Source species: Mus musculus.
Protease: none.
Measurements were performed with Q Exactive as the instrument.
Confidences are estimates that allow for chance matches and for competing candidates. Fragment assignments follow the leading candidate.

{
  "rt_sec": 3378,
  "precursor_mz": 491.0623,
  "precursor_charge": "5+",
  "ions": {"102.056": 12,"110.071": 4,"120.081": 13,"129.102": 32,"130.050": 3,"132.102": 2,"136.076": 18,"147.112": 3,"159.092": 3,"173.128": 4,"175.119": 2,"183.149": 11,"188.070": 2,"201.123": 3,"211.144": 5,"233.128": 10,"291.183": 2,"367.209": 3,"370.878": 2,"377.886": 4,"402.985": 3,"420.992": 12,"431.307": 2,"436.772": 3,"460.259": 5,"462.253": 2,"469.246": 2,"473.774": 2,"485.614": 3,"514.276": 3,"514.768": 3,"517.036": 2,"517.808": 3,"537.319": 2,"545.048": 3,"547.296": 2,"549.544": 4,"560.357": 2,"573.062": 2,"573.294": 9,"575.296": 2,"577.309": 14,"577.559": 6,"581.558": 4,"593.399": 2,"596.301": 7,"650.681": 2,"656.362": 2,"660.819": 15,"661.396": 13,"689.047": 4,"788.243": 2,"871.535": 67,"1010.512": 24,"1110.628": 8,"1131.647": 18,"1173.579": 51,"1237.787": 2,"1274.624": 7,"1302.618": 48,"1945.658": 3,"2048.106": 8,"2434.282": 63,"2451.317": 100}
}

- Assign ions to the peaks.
  147.11 = y(1) +K, 431.31 = y(3) +KR, 560.36 = y(4) +E, 661.40 = y(5) +T, 871.54 = y(7) +PI, 291.18 = y(7)^3+, 517.81 = y(8)^2+ +Y, 1131.65 = y(9) +P, 377.89 = y(9)^3+, 514.77 = b(8)^2+, 596.30 = b(9)^2+ +Y, 660.82 = b(10)^2+ +E, 129.10 = y(1)-H2O, 367.21 = b(3)-H2O, 514.28 = b(4)-H2O, 1010.51 = b(8)-H2O, 1173.58 = b(9)-H2O, 1302.62 = b(10)-H2O, 102.06 = a(1), 201.12 = a(2), 183.15 = internal-PI-CO, 211.14 = internal-PI, 120.08 = immonium F, 136.08 = immonium Y

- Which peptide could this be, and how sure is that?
  EVRFPDRQYEPYPITEKRK (confident)